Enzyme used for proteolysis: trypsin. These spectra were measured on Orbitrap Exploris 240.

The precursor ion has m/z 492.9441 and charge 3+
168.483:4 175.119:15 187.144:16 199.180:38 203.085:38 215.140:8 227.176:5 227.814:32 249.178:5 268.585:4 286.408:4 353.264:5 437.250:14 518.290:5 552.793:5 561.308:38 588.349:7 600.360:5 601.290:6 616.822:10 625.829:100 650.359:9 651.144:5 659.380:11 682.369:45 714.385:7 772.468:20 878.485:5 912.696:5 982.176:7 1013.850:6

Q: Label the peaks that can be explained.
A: {"175.119": "y_1", "199.180": "a_2", "227.176": "b_2", "437.250": "y_3", "552.793": "y_9-NH3 2+", "561.308": "y_9 2+", "616.822": "y_10-H2O 2+", "625.829": "y_10 2+", "650.359": "y_5", "682.369": "y_11 2+", "878.485": "y_7"}

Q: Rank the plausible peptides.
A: LLESRLDNVVYR - 0.99

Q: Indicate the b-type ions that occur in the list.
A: b2.

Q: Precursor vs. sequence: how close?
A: The theoretical m/z is 492.9438, which gives an error of +0.6 ppm.

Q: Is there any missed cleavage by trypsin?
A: The enzyme failed to cut after R5, giving a count of 1.

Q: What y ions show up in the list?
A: y1, y3, y5, y7, y9, y10 and y11.